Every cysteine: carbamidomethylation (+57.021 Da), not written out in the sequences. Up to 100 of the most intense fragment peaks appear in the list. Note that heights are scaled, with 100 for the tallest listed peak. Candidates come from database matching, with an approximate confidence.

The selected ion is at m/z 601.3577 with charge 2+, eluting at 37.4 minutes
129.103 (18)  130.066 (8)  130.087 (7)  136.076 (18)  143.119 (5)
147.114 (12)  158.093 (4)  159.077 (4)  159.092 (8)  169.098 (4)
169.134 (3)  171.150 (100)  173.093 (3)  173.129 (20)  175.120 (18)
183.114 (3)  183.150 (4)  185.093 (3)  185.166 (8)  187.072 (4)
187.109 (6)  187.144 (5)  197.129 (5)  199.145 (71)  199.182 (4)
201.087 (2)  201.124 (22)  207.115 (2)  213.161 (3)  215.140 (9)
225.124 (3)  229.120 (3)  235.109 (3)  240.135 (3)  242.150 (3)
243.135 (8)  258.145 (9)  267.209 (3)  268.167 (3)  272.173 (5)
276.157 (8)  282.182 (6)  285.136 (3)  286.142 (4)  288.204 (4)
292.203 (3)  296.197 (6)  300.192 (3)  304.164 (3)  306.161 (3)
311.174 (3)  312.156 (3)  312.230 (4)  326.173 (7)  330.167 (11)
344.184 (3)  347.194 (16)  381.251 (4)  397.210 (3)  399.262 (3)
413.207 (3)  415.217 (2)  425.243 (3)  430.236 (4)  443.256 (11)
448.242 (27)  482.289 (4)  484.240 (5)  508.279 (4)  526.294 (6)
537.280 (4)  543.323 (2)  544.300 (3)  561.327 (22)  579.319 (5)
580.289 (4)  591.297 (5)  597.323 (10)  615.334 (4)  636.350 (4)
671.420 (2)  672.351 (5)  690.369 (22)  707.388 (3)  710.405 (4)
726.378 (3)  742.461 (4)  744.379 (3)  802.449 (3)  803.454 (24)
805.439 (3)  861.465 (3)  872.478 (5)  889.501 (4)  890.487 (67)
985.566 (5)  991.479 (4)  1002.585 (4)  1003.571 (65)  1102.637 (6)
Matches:
- VVISLQ(+0.98)LTAEK | 99%
Mods: deamidation on Q6
Chemical formula: C54H96N12O18
Intensity explained: 70%
Cleavages seen: 10 of 10
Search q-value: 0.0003
From protein: Peroxiredoxin-6 (PRDX6, P30041)
Residues whose order the peaks leave open: none
Ions assigned: y1-18 129.103, y1-17 130.087, y1 147.114, a2 171.150, internal TA 173.093, internal IS-28 173.129, internal IS-18 183.114, internal VI-28 185.166, internal LT-28 187.144, internal LT-18 197.129, b2 199.145, internal AE 201.087, internal IS 201.124, internal VI 213.161, internal LT 215.140, internal LQ(+0.98) 243.135, y2-18 258.145, y2 276.157, internal VIS-18 282.182, internal VIS 300.192, b3 312.230, internal Q(+0.98)LT-18 326.173, y3-17 330.167, internal Q(+0.98)LT 344.184, y3 347.194, b4-18 381.251, b4 399.262, internal Q(+0.98)LTA 415.217, y4-18 430.236, y4 448.242, y5-17 544.300, y5 561.327, y6 690.369, y7 803.454, y8-18 872.478, y8 890.487, y9-18 985.566, y9 1003.571, y10 1102.637

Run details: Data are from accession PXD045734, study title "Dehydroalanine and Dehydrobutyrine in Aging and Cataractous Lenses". The sample material stems from Homo sapiens. The sample: material: lens fiber cells; extract: urea-insoluble fraction. Digest: trypsin. Mass spectrometer: Q Exactive. Fragmentation method: HCD.